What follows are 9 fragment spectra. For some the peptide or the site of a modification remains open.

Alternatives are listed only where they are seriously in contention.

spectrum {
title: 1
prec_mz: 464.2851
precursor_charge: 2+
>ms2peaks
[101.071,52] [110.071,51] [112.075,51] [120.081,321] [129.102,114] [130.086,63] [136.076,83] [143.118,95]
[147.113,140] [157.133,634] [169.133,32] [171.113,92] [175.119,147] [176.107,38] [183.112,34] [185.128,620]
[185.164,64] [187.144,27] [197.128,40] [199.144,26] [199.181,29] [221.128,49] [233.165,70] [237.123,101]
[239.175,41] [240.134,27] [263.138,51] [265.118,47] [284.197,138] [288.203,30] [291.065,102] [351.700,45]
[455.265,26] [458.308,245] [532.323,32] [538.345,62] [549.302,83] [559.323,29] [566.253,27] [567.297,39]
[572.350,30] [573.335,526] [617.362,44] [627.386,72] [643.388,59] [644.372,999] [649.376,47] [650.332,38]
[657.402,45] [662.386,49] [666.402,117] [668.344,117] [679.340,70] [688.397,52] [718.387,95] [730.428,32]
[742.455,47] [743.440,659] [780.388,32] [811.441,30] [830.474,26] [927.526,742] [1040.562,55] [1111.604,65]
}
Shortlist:
1. K(+42.01)IAGDLLR - likely
2. (+42.01)-KIAGDLLR - unlikely
Observed mass: 926.556 Da
Fragment ions under the best match: {"y1": 175.119, "y2": 288.203, "y5": 573.335, "y6": 644.372, "b2": 284.197, "a1": 143.118}

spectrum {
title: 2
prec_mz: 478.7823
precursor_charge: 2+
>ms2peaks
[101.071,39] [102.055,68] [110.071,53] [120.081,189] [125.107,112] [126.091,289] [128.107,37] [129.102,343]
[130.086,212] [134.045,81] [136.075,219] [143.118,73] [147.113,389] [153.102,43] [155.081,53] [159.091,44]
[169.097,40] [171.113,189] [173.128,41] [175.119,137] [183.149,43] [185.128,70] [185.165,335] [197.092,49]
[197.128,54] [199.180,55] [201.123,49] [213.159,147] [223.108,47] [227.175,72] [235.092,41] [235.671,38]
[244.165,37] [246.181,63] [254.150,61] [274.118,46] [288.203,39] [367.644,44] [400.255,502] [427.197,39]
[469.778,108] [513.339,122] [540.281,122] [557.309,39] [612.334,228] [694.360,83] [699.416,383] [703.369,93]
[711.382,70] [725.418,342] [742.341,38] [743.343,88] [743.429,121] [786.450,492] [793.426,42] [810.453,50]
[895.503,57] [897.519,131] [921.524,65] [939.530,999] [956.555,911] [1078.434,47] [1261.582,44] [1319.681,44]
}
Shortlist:
1. (+42.01)-KSWLPGVK - possible
2. (+42.01)-KSWIPGVK - possible
Observed mass: 955.550 Da
Fragment ions under the best match: {"y1": 147.113, "y2": 246.181, "y4": 400.255, "y5": 513.339, "y6": 699.416, "y7": 786.450, "b1": 171.113, "b4": 557.309, "b6": 711.382, "b7": 810.453, "y1-H2O": 129.102, "y1-NH3": 130.086, "b3-NH3": 427.197, "b4-NH3": 540.281, "b6-NH3": 694.360, "b7-NH3": 793.426, "a1": 143.118, "p-H2O++": 469.778, "p": 956.555, "internal PGV": 254.150, "imm. W": 159.091}

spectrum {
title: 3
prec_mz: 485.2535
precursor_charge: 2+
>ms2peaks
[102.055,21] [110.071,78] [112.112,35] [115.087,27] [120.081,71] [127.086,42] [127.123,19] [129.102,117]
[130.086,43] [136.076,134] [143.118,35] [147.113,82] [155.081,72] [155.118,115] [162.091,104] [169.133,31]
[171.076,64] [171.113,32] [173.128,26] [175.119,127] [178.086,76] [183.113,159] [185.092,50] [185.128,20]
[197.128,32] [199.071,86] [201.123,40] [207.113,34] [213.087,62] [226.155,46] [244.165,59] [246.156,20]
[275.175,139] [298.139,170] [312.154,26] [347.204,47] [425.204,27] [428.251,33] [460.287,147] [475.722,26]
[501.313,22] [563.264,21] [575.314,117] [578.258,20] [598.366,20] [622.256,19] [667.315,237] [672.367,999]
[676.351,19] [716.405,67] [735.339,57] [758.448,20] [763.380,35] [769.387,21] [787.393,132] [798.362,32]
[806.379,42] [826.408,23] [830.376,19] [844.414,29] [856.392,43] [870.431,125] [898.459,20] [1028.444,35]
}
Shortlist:
1. (+26.02)-VGDPDLTAR - likely
Observed mass: 968.492 Da
Fragment ions: {"y1": 175.119, "y2": 246.156, "y3": 347.204, "y4": 460.287, "y5": 575.314, "y6": 672.367, "y7": 787.393, "y8": 844.414, "b2": 183.113, "b3": 298.139, "y7-H2O": 769.387, "y8-H2O": 826.408, "a2": 155.118, "internal DP-CO": 185.092, "internal DP": 213.087}

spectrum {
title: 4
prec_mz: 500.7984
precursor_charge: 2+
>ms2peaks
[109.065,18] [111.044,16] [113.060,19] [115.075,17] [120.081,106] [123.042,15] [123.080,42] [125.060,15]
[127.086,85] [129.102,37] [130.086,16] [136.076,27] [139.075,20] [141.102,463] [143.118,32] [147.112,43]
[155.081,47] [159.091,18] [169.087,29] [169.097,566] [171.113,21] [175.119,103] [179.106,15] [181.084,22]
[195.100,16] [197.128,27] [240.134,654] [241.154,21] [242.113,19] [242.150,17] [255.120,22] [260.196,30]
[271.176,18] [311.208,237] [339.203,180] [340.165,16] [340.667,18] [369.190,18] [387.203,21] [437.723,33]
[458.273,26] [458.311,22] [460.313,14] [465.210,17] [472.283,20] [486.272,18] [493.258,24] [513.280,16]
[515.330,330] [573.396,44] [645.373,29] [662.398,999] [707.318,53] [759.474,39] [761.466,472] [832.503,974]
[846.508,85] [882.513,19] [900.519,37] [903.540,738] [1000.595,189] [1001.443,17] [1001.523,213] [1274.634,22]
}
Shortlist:
1. PAAVFGGLIR - confident
Modified residues: none
Monoisotopic mass: 999.5866 Da
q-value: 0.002
Observed mass: 999.582 Da
Order not fixed by the main ion series: G7-I9
Fragment ions: {"y1": 175.119, "y4": 458.311, "y5": 515.330, "y6": 662.398, "y7": 761.466, "y8": 832.503, "y9": 903.540, "b2": 169.097, "b3": 240.134, "b4": 339.203, "b5": 486.272, "y2-NH3": 271.176, "y6-NH3": 645.373, "a2": 141.102, "a4": 311.208, "a5": 458.273, "p": 1000.595, "internal AV-CO": 143.118, "internal AV": 171.113, "internal AAV": 242.150, "imm. F": 120.081}

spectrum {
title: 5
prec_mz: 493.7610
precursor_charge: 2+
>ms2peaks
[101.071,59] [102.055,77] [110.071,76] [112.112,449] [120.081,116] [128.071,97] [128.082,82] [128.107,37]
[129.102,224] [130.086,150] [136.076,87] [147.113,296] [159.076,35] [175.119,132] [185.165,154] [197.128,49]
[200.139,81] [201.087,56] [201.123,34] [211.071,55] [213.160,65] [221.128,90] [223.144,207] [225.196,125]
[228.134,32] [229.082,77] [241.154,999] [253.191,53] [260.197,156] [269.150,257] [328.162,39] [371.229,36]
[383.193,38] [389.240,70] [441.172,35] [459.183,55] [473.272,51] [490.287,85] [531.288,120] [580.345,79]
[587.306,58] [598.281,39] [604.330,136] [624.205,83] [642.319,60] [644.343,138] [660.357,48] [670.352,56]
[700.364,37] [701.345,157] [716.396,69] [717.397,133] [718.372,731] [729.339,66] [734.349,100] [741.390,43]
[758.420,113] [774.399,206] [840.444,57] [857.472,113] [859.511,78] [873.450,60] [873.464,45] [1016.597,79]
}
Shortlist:
1. (+26.02)-ELNNTELK - likely
Observed mass: 985.507 Da
Fragment ions: {"y1": 147.113, "y2": 260.197, "y3": 389.240, "y4": 490.287, "y5": 604.330, "y6": 718.372, "b2": 269.150, "b3": 383.193, "b5": 598.281, "y1-H2O": 129.102, "y1-NH3": 130.086, "y3-H2O": 371.229, "y5-NH3": 587.306, "y6-H2O": 700.364, "y6-NH3": 701.345, "a1": 128.071, "a2": 241.154, "internal LN-CO": 200.139, "internal LN": 228.134, "internal NNTE": 459.183, "imm. E": 102.055}

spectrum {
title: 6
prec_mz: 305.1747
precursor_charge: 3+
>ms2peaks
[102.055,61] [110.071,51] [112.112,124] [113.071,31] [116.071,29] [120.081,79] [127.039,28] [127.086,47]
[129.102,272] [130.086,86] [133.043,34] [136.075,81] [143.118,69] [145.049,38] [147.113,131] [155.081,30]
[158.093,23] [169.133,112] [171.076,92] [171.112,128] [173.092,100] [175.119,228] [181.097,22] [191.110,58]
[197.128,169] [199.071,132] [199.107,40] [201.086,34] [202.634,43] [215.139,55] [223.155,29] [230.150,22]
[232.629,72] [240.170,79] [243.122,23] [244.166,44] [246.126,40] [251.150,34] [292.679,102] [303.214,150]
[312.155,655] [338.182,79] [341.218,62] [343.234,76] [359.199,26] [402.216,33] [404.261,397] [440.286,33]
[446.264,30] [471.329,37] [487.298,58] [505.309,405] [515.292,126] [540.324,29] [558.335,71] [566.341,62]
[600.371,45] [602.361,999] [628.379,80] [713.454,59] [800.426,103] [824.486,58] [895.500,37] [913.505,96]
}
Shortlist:
1. (+26.02)-LGDPTTKR - probable
Modified residues: an acetaldehyde adduct on the N-terminus
Monoisotopic mass: 912.5029 Da
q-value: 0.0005
Source protein: Photosystem II CP47 reaction center protein (psbB, Q3C1K3)
Position in protein: 498-505
Observed mass: 912.502 Da
Order not fixed by the main ion series: L1-G2
Fragment ions: {"y1": 175.119, "y2": 303.214, "y3": 404.261, "y3++": 202.634, "y4": 505.309, "y5": 602.361, "y6++": 359.199, "b2": 197.128, "b3": 312.155, "y1-NH3": 158.093, "y4-H2O": 487.298, "y5-H2O++": 292.679, "a1": 112.112, "a2": 169.133, "p": 913.505, "internal PT-CO": 171.112, "internal PT-H2O": 181.097, "internal PT": 199.107, "internal TK": 230.150}

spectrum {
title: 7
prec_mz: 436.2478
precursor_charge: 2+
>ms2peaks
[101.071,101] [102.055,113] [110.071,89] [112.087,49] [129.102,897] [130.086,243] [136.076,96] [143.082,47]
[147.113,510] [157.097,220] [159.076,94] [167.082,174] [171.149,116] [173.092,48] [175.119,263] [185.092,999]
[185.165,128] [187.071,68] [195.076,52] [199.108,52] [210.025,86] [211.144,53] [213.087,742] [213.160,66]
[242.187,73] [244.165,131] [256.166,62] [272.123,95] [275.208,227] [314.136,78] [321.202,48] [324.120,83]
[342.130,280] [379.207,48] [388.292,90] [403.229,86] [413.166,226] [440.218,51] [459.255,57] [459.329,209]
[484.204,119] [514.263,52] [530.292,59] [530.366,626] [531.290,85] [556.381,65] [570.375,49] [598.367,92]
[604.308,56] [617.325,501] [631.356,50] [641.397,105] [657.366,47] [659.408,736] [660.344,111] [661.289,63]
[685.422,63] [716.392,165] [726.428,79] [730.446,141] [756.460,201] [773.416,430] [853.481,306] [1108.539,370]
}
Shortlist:
1. (+26.02)-DAEAAIKK - probable
Modified residues: an acetaldehyde adduct on the N-terminus
Monoisotopic mass: 870.4811 Da
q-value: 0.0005
Observed mass: 870.481 Da
Order not fixed by the main ion series: none
Fragment ions: {"y1": 147.113, "y2": 275.208, "y3": 388.292, "y4": 459.329, "y5": 530.366, "y6": 659.408, "y7": 730.446, "b2": 213.087, "b3": 342.130, "b4": 413.166, "b5": 484.204, "y1-H2O": 129.102, "y1-NH3": 130.086, "y6-H2O": 641.397, "y6-H2O++": 321.202, "b2-H2O": 195.076, "b3-H2O": 324.120, "a2": 185.092, "a3": 314.136, "internal AA": 143.082, "internal IK": 242.187, "internal AAI": 256.166, "internal AEA": 272.123, "imm. E": 102.055}

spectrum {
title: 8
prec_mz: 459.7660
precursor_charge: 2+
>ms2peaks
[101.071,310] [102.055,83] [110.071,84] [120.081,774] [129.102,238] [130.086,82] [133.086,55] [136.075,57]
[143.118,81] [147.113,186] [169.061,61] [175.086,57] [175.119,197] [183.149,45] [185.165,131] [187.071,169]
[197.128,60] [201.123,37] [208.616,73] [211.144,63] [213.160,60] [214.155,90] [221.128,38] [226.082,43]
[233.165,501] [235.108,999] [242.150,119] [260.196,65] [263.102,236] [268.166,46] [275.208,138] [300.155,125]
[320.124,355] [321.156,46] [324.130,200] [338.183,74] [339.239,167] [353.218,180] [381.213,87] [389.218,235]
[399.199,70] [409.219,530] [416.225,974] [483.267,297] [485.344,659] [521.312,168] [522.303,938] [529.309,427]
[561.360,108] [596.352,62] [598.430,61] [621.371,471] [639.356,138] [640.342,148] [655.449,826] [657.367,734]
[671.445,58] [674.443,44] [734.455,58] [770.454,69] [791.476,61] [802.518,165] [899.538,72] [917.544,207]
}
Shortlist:
1. FLQIPSGR at M+1 - confident
Modified residues: none
Monoisotopic mass: 916.5131 Da
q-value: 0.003
Observed mass: 917.517 Da (M+1 peak)
Order not fixed by the main ion series: P5-G7
Fragment ions: {"y1": 175.119, "y4": 416.225, "y4++": 208.616, "y5": 529.309, "y6": 657.367, "y7": 770.454, "b3": 389.218, "y4-NH3": 399.199, "y6-H2O": 639.356, "y6-NH3": 640.342, "a2": 233.165, "imm. Q": 101.071, "imm. F": 120.081}

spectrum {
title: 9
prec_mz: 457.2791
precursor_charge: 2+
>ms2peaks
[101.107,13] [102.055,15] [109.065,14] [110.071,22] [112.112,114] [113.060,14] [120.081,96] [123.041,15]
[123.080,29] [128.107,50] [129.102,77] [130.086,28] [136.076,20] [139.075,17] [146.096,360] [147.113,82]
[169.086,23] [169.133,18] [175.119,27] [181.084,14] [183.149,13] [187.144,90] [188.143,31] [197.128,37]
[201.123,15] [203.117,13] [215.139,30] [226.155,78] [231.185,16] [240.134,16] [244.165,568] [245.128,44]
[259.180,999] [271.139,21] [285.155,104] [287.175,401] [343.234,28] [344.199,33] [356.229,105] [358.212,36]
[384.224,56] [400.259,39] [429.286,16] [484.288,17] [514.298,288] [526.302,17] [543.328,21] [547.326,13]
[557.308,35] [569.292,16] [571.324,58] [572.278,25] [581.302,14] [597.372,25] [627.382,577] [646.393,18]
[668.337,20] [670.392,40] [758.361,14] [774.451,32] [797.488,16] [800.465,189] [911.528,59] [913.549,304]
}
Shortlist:
1. (+26.02)-LFIGNVPK - likely
Observed mass: 912.544 Da
Fragment ions: {"y1": 147.113, "y2": 244.165, "y3": 343.234, "y5": 514.298, "y6": 627.382, "y7": 774.451, "b2": 287.175, "b3": 400.259, "b5": 571.324, "b6": 670.392, "y1-H2O": 129.102, "y1-NH3": 130.086, "y2-H2O": 226.155, "a1": 112.112, "a2": 259.180, "a5": 543.328, "p": 913.549, "internal VP-CO": 169.133, "internal VP": 197.128, "internal GNV": 271.139, "internal IGN": 285.155, "internal IGNV": 384.224, "imm. K": 101.107, "imm. F": 120.081}

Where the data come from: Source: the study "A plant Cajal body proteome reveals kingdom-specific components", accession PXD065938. Derived from Nicotiana benthamiana. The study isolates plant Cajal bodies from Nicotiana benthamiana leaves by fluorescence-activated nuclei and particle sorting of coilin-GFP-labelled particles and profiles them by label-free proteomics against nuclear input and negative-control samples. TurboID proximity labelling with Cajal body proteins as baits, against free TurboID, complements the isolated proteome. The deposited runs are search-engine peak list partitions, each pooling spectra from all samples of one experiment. The sample was digested using trypsin. Note that fragments of known charge are reported as if singly charged.